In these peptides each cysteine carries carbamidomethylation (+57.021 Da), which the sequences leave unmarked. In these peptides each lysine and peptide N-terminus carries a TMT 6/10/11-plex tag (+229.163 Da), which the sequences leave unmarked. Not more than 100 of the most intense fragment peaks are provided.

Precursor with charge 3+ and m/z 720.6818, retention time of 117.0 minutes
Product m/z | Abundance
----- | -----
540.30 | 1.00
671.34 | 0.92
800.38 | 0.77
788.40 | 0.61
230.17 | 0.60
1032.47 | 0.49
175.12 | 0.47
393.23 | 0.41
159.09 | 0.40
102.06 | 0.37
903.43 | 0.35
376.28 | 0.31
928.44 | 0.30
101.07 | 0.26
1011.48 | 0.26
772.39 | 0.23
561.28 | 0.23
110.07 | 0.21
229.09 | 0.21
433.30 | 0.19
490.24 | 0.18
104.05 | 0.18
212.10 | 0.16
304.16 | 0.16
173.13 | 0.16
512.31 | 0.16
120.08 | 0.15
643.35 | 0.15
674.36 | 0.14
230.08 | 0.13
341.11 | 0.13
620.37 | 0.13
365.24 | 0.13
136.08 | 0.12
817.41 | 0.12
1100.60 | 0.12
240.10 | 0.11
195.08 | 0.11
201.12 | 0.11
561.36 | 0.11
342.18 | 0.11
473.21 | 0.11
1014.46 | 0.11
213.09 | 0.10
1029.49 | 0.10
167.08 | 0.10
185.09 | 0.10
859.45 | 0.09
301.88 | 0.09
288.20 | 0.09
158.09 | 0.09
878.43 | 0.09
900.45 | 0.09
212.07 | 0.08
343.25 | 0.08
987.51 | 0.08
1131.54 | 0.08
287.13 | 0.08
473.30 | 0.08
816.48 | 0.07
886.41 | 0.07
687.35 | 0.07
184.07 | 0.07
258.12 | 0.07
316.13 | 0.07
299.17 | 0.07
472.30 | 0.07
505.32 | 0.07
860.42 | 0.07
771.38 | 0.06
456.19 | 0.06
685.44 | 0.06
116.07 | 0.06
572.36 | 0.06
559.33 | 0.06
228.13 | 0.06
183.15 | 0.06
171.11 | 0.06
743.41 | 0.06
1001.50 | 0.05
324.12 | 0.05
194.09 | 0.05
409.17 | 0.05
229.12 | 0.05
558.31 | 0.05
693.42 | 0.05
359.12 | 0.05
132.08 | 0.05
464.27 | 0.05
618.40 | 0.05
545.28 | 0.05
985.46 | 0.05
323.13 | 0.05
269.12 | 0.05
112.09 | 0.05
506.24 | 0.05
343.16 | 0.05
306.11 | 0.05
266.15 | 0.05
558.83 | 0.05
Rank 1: YFMEQTVEDNLAWER
Confidence: 0.99
PTMs: only the fixed ones
Precursor error: +1.8 ppm
Matched intensity: 71%
Cleavages seen: 14 of 14
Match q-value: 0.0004
Protein match: Myomesin 2 (Myom2, Q14BI5)
Location: 129-143
Organism: Mus musculus
Neutral mass: 2159.024 Da
Order taken from the database: none
Peak identities: 540.30 (b2), 671.34 (b3), 800.38 (b4), 788.40 (y6), 230.17 (tag ion), 1032.47 (y8), 175.12 (y1), 393.23 (b1), 159.09 (immonium W), 102.06 (immonium E), 903.43 (y7), 928.44 (b5), 101.07 (immonium Q), 1011.48 (b6-H2O), 772.39 (a4), 561.28 (y4), 490.24 (y3), 104.05 (immonium M), 304.16 (y2), 173.13 (internal-TV-CO), 512.31 (a2), 120.08 (immonium F), 643.35 (a3), 674.36 (y5), 230.08 (internal-DN), 341.11 (internal-EDN-H2O), 365.24 (a1), 136.08 (immonium Y), 201.12 (internal-TV), 473.21 (y3-NH3), 1014.46 (y8-H2O), 1029.49 (b6), 158.09 (y1-NH3), 900.45 (a5), 1131.54 (y9), 287.13 (y2-NH3), 886.41 (y7-NH3), 258.12 (internal-AW), 316.13 (internal-WE), 299.17 (internal-NLA), 771.38 (y6-NH3), 228.13 (internal-NL), 1001.50 (a6), 229.12 (internal-VE), 359.12 (internal-EDN), 112.09 (immonium R-NH3), 343.16 (internal-DNL)

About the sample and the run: This one is from Mus musculus. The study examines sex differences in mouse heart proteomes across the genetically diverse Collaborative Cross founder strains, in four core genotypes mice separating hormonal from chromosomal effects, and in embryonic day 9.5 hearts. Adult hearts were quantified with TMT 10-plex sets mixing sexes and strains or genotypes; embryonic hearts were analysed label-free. Recorded for this sample: material: heart; mixed conditions: sexes and strains or genotypes in one TMT set; fraction: 3. The digesting enzyme was trypsin. Acquired on Q Exactive HF with HCD.